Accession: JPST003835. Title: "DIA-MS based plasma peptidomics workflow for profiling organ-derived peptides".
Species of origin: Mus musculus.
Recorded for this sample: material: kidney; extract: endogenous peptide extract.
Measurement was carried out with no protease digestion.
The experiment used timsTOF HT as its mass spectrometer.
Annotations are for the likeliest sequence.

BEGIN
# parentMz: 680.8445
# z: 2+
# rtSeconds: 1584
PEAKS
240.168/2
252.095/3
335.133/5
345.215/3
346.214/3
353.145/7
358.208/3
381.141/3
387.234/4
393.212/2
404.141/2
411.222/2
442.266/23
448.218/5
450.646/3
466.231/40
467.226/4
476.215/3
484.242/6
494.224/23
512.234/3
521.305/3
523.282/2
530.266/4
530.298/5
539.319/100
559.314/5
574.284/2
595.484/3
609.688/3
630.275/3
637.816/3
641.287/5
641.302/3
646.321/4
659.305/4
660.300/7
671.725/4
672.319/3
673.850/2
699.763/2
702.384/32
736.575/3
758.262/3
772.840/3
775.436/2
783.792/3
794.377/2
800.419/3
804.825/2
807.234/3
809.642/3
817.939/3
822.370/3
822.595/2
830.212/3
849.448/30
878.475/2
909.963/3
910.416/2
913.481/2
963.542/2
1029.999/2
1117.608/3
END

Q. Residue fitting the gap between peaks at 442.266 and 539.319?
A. Measured gap 97.053 versus residue mass 97.053: a match to proline (P).

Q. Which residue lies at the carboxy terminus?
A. Lysine, written K.

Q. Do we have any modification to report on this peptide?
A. No, none.

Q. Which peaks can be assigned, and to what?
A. 345.215 -> y3; 442.266 -> y4; 539.319 -> y5; 702.384 -> y6; 849.448 -> y7; 530.298 -> y9^2; 512.234 -> b5; 659.305 -> b6; 822.370 -> b7; 521.305 -> y5-18; 381.141 -> b4-18; 494.224 -> b5-18; 641.287 -> b6-18; 484.242 -> a5; 794.377 -> a7; 393.212 -> internal PPPT

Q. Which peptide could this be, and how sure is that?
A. EDGPIFYPPPTK
Estimated confidence: 99%
Runners-up: none close

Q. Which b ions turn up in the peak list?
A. b5, b6 and b7.

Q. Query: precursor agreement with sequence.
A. +2.5 ppm, based on a calculated m/z of 680.8428.

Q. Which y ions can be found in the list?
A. y3, y4, y5, y6, y7 and y9.

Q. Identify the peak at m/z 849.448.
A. m/z 849.448 is y7: the last 7 residues (FYPPPTK), charge 1+.